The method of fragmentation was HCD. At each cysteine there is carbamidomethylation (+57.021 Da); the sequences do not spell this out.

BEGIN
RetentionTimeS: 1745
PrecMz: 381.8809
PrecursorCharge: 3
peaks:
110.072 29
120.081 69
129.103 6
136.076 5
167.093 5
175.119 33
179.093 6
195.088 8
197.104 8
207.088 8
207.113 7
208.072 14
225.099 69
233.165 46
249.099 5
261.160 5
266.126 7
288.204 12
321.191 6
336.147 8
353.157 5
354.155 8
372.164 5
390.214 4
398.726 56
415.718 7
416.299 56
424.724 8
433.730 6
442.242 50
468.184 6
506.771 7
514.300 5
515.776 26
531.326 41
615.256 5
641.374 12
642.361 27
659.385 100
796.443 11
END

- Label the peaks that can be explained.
  y1 +R	175.119
y2 +L	288.204
y3 +K	416.299
y4 +D	531.326
y5 +Q	659.385
y6 +H	796.443
y6^2	398.726
y7^2 +S	442.242
y8^2 +F	515.776
b2 +LF	261.160
y4-17	514.300
y5-18	641.374
y5-17	642.361
y5-18^2	321.191
y6-17^2	390.214
y7-17^2	433.730
y8-18^2	506.771
a2	233.165
internal SH-28	197.104
internal SH-18	207.088
internal SH	225.099
internal HQ	266.126
internal SHQ	353.157
internal SHQD	468.184
imm. H	110.072
imm. F	120.081

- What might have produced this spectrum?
    LFSHQDKLR | secure, 99%

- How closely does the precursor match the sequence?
  Calc. m/z 381.8805, error +1.1 ppm.